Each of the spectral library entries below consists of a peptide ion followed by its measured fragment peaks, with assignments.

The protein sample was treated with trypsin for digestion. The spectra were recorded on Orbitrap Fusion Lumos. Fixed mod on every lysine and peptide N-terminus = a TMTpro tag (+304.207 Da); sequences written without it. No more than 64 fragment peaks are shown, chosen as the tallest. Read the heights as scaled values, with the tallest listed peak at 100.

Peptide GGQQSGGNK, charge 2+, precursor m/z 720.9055
173.149	2	?
226.811	2	?
226.827	6	?
230.170	11	?
233.187	2	?
305.214	7	whole tag
362.236	5	b1
388.288	4	?
419.257	4	b2
451.320	8	y1
519.321	3	a3
547.316	8	b3
564.344	2	?
565.361	3	y2
606.324	1	?
612.321	1	?
622.384	5	y3
647.383	4	a4
675.374	12	b4
679.406	10	y4
697.901	1	?
711.901	4	precursor-H2O²⁺
712.394	10	precursor-NH3²⁺
734.411	1	a5
762.406	7	b5
766.438	14	y5
819.430	4	b6
835.373	1	?
836.372	1	?
854.382	1	?
876.446	4	b7
877.466	3	y6-NH3
893.478	1	?
894.496	6	y6
962.501	1	a8
981.473	1	?
982.477	2	?
990.491	9	b8
991.482	4	?
1008.502	6	?
1022.555	1	y7
1056.520	1	?
1057.519	3	?
1079.571	4	y8
1130.570	2	?
1132.566	4	?
1136.595	7	?
1193.633	1	?
1194.613	1	?
1211.640	12	?
1262.649	3	?
1267.672	5	?
1268.663	14	?
1279.675	18	?
1284.686	12	?
1285.686	56	?
1286.685	100	?
1313.685	2	?
1314.685	3	?
How sure: very strong, 99%

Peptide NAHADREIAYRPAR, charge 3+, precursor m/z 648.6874
157.108	4	y1-H2O
175.119	9	y1
226.815	7	?
226.832	5	?
230.170	4	?
283.176	3	?
300.183	1	?
303.145	2	?
314.181	4	b3²⁺
325.198	2	y3-H2O
326.180	6	y3-NH3
343.209	12	y3
349.700	1	b4²⁺
407.212	4	b5²⁺
419.257	4	b1
423.751	3	y7²⁺
473.233	2	?
476.748	2	b6-NH3²⁺
485.263	6	b6²⁺
488.272	11	y8²⁺
490.295	5	b2
534.618	7	?
536.308	6	?
557.811	9	y9-NH3²⁺
566.323	19	y9²⁺
590.982	8	?
596.654	67	?
596.988	100	?
628.677	32	?
629.010	53	?
634.679	22	?
635.014	38	?
643.014	94	precursor-NH3³⁺
723.370	3	b10²⁺
723.870	4	b10²⁺+i
724.365	5	?
755.388	3	?
779.898	3	?
780.411	6	?
792.913	3	b11-NH3²⁺
793.415	8	?
816.918	32	?
817.418	42	?
865.451	27	?
885.957	39	?
886.458	53	?
894.468	31	?
894.969	43	?
900.456	6	?
900.955	8	?
908.465	3	?
908.969	4	?
909.458	5	?
958.515	4	y8-NH3
975.537	6	y8
1072.593	2	?
1114.613	2	y9-NH3
1131.635	3	y9
1283.650	2	?
1289.637	1	?
1402.704	1	?
1404.713	2	?
1405.707	2	?
1598.786	1	?
How sure: very strong, 99%

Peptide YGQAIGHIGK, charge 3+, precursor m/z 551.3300
110.071	44	immonium H
167.092	15	GH-CO internal
195.087	11	GH internal
221.084	1	?
223.155	7	HI-CO internal
226.811	2	?
226.826	8	?
230.170	9	?
239.095	3	?
251.150	5	HI internal
280.176	2	?
305.214	5	whole tag
308.171	6	IGH internal
327.182	5	?
351.216	2	?
353.221	3	?
362.701	7	?
379.746	9	y4²⁺
388.288	2	?
408.256	6	y5²⁺
440.282	3	a1
451.319	11	y1
464.797	2	y6²⁺
466.306	1	?
468.277	13	b1
493.280	1	?
502.285	26	?
507.339	5	?
508.341	100	y2
516.283	18	b7²⁺
525.299	9	b2
542.325	7	?
601.338	2	b9²⁺
620.422	2	?
621.425	52	y3
625.363	6	a3
652.356	2	?
653.357	40	b3
660.385	2	?
696.399	9	a4
711.908	2	?
723.395	2	?
724.394	66	b4
745.926	3	?
747.929	6	?
748.430	7	?
748.932	15	?
758.482	6	y4
809.484	6	a5
815.505	17	y5
837.478	30	b5
848.445	2	?
850.511	2	?
893.497	2	?
894.499	60	b6
928.584	3	y6
1003.567	2	a7
1031.560	5	b7
1144.638	2	b8
1329.706	1	?
1337.731	2	?
1339.745	3	?
1341.733	6	?
1343.746	5	?
How sure: very strong, 99%

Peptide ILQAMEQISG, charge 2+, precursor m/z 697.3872
147.076	2	?
163.070	4	y2
175.089	2	AM-CO internal
201.122	2	IS internal
203.084	3	AM internal
214.154	2	LQ-CO internal
226.816	11	?
226.832	2	?
240.097	10	EQ-H2O internal
242.149	5	LQ internal
258.107	7	EQ internal
261.089	10	ME internal
266.194	2	?
305.213	3	whole tag
312.154	3	?
325.185	3	?
330.223	31	?
332.126	3	AME internal
365.741	34	?
389.146	5	MEQ internal
390.303	6	a1
418.296	24	b1
423.185	1	?
428.235	1	?
431.261	4	?
451.317	2	?
460.183	2	QAME internal
471.780	1	?
472.253	1	?
473.256	2	?
495.786	1	?
531.380	23	b2
548.407	2	?
616.355	1	?
631.444	3	a3
659.438	48	b3
702.477	5	a4
713.447	3	b4-NH3
729.472	2	?
730.475	100	b4
745.520	1	?
833.517	5	a5
844.488	1	b5-NH3
861.409	1	?
861.514	29	b5
962.563	3	a6
973.536	1	b6-NH3
990.426	2	?
990.556	30	b6
1007.584	5	?
1090.617	3	a7
1118.614	14	b7
How sure: very strong, 99%